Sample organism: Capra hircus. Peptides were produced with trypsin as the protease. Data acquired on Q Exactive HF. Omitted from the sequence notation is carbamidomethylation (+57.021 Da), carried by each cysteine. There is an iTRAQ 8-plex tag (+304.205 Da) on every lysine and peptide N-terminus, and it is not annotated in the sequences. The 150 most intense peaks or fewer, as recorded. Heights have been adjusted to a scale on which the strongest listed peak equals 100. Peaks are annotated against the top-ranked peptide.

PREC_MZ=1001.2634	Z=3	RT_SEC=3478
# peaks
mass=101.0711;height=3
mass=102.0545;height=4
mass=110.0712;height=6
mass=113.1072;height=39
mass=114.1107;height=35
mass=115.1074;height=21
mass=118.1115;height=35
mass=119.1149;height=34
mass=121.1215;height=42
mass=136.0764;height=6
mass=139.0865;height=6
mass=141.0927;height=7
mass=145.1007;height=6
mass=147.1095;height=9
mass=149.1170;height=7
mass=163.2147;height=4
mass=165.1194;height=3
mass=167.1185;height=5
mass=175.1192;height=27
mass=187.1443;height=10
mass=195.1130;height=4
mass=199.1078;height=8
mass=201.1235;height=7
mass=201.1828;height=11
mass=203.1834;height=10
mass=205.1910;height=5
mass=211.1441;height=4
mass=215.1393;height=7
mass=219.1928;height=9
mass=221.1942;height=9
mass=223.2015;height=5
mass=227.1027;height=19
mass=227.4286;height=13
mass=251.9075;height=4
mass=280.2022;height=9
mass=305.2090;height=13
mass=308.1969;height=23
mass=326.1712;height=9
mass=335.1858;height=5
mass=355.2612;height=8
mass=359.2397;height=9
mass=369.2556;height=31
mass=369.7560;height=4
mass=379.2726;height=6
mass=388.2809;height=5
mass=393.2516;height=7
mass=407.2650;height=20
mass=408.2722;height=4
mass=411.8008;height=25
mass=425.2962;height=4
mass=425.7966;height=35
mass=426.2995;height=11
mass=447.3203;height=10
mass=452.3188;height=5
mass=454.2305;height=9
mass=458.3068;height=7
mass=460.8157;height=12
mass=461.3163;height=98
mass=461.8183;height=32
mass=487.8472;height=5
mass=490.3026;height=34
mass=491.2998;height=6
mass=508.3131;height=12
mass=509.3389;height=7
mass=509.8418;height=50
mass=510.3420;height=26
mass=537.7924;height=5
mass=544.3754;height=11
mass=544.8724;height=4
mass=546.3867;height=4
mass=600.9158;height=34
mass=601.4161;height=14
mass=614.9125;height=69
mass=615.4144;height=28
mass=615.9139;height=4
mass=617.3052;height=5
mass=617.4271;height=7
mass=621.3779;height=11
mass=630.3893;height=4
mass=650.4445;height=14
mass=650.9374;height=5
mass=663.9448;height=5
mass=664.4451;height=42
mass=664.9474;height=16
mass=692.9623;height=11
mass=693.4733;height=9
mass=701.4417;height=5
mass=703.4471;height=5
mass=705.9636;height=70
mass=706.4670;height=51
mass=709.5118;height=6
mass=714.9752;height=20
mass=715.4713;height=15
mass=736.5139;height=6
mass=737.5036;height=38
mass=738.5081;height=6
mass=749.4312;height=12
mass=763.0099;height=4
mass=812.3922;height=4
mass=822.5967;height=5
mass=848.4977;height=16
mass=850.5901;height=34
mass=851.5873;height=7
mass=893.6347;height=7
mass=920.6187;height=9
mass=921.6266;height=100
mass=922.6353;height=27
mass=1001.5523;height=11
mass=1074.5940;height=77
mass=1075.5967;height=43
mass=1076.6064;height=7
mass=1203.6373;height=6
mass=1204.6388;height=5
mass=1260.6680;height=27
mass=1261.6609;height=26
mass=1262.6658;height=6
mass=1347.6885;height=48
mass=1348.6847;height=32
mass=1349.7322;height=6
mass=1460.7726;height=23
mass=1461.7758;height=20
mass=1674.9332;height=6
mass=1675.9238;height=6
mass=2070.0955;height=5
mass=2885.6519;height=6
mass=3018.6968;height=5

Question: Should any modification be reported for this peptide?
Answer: None.

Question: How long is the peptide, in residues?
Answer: Peptide length = 22 residues.

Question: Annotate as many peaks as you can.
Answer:
175.12  y(1) +R
359.24  y(3) +AL
458.31  y(4) +V
621.38  y(5) +Y
749.43  y(6) +Q
848.50  y(7) +V
1074.59  y(9) +PE
537.79  y(9)++
1203.64  y(10) +E
1260.67  y(11) +G
1347.69  y(12) +S
1460.77  y(13) +L
1674.93  y(15) +TL
737.50  b(1) +K
369.26  b(1)++
850.59  b(2) +L
425.80  b(2)++
921.63  b(3) +A
461.32  b(3)++
509.84  b(4)++ +P
614.91  b(6)++ +PL
664.45  b(7)++ +V
714.98  b(8)++ +T
452.32  b(3)-H2O++
705.96  b(8)-H2O++
763.01  b(9)-NH3++
709.51  a(1)
822.60  a(2)
893.63  a(3)
167.12  int(PP-CO)
187.14  int(TL-CO)
195.11  int(PP)
199.11  int(EP-CO)
201.12  int(VT)
211.14  int(PL)
215.14  int(TL)
227.10  int(EP)
308.20  int(PPL)
326.17  int(PEV)
407.27  int(PPLV)
454.23  int(PEVQ)
508.31  int(PPLVT)
101.07  Imm-Q
102.05  Imm-E
136.08  Imm-Y
113.11  reporter
114.11  reporter
115.11  reporter
118.11  reporter
119.11  reporter
121.12  reporter
369.76  b(1)++ M+1
408.27  int(PPLV) M+1
426.30  b(2)++ M+1
461.82  b(3)++ M+1
510.34  b(4)++ M+1
615.41  b(6)++ M+1
615.91  b(6)++ M+2
664.95  b(7)++ M+1
706.47  b(8)-H2O++ M+1
715.47  b(8)++ M+1
738.51  b(1) M+1
851.59  b(2) M+1
922.64  b(3) M+1
1075.60  y(9) M+1
1076.61  y(9) M+2
1204.64  y(10) M+1
1261.66  y(11) M+1
1262.67  y(11) M+2
1348.68  y(12) M+1
1461.78  y(13) M+1
1675.92  y(15) M+1

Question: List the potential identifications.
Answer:
1. KLAPPLVTLLSGEPEVQYVALR, probability 0.99

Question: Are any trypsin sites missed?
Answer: 1: after K1.

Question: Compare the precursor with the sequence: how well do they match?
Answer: Calculated m/z 1001.2685 implies an error of -5.1 ppm.

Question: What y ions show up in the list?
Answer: y1, y3, y4, y5, y6, y7, y9, y10, y11, y12, y13 and y15.